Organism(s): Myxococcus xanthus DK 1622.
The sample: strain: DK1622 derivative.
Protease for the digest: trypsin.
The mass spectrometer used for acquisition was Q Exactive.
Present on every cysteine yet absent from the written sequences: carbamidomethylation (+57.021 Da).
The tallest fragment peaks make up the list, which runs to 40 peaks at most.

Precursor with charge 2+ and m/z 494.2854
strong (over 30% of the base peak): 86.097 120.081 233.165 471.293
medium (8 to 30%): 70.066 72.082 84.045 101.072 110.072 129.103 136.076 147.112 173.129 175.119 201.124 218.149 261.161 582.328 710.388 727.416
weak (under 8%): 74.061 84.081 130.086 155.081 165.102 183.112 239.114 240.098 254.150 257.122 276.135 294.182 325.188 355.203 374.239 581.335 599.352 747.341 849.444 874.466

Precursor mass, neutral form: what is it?
From (m/z − 1.00728) × 2 we get 986.556 Da.

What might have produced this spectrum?
1. LFQQPGVAK | 99%

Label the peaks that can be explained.
  147.112 y1
  218.149 y2
  374.239 y4
  471.293 y5
  599.352 y6
  727.416 y7
  874.466 y8
  261.161 b2
  129.103 y1-H2O
  130.086 y1-NH3
  201.124 y2-NH3
  582.328 y6-NH3
  710.388 y7-NH3
  233.165 a2
  155.081 internal PG
  254.150 internal PGV
  257.122 internal QQ
  276.135 internal FQ
  325.188 internal PGVA
  70.066 immonium P
  72.082 immonium V
  84.045 immonium Q-NH3
  84.081 immonium K-NH3
  86.097 immonium L/I
  101.072 immonium Q
  120.081 immonium F